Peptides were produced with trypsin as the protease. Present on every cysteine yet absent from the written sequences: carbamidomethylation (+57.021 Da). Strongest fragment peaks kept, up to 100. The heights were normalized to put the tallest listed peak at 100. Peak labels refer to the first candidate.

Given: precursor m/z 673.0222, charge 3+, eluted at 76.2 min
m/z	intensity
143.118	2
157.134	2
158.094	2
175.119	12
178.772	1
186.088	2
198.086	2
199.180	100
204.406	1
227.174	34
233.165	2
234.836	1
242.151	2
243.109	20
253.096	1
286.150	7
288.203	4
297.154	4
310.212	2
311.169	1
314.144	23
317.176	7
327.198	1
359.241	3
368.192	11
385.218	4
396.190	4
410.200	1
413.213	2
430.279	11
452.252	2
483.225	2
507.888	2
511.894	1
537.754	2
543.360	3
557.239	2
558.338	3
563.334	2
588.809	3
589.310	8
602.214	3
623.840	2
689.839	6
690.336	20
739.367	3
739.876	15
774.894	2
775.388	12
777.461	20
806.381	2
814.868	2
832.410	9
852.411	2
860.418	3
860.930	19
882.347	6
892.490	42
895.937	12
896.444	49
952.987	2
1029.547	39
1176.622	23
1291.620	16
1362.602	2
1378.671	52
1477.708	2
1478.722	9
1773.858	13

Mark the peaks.
158.094 y1-NH3, 175.119 y1, 186.088 int(NA), 199.180 a2, 227.174 b2, 242.151 int(IAG), 243.109 int(AGN), 288.203 y2, 314.144 int(AGNA), 359.241 y3, 430.279 y4, 452.252 b5-NH3, 543.360 y5, 588.809 y10²⁺, 689.839 y12²⁺, 739.367 y13²⁺, 774.894 y14²⁺, 777.461 y7, 860.418 y16²⁺, 892.490 y8, 895.937 y17²⁺, 1029.547 y9, 1176.622 y10, 1291.620 y11, 1378.671 y12, 1773.858 y17-NH3

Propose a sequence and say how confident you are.
LIAGNAVSDFHDSFLAALR (confidence 0.99)

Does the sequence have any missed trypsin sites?
Zero.

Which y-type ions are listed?
y1, y2, y3, y4, y5, y7, y8, y9, y10, y11, y12, y13, y14, y16 and y17.